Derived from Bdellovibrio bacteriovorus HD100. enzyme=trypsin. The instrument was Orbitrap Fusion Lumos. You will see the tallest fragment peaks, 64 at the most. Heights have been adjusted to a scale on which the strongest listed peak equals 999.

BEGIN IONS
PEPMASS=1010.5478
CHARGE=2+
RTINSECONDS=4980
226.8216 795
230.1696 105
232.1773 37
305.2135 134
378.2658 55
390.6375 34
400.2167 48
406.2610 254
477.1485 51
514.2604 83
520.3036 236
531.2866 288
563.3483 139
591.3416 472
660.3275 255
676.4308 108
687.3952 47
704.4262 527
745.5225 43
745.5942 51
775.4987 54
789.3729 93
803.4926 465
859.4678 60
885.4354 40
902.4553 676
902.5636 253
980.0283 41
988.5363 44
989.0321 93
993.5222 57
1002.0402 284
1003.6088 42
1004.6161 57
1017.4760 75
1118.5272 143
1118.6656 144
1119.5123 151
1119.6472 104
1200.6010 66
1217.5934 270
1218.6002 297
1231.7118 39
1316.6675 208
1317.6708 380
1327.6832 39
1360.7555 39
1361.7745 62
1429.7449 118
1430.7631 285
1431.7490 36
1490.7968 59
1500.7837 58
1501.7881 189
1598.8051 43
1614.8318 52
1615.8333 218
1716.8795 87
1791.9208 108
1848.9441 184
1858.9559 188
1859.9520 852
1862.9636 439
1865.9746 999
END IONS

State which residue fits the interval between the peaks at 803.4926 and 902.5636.
The peaks are 99.0710 apart, matching valine (V) with residue mass 99.0684.

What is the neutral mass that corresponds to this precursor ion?
From (m/z − 1.00728) × 2 we get 2019.081 Da.

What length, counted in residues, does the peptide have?
The peptide has 15 residues.

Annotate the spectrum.
y4 531.2866
y5 +E 660.3275
y6 +E 789.3729
y7 +I 902.4553
y8 +D 1017.4760
y9 +T 1118.5272
y10 +V 1217.5934
y11 +V 1316.6675
y12 +L 1429.7449
y13 +A 1500.7837
y14 +N 1614.8318
b1 +(+304.21)-T 406.2610
b2 +N 520.3036
b3 +A 591.3416
b4 +L 704.4262
b5 +V 803.4926
b6 +V 902.5636
b7 +T 1003.6088
b9 +DI 1231.7118
b10 +E 1360.7555
y3-NH3 400.2167
y4-NH3 514.2604
y7-NH3 885.4354
b4-NH3 687.3952
a1 378.2658
a3 563.3483
a4 676.4308
a5 775.4987
precursor-NH3^2 1002.0402
cleaved tag 305.2135
y10+i 1218.6002

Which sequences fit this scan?
(+304.21)-TNALVVTDIEENLER
Confidence in the match: 0.99

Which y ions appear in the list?
y4, y5, y6, y7, y8, y9, y10, y11, y12, y13 and y14.

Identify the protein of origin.
Fimbrial assembly protein (pilQ, Q6MPI6), residues 443 to 457.

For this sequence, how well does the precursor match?
Theoretical m/z = 1010.5477, thus error = +0.1 ppm.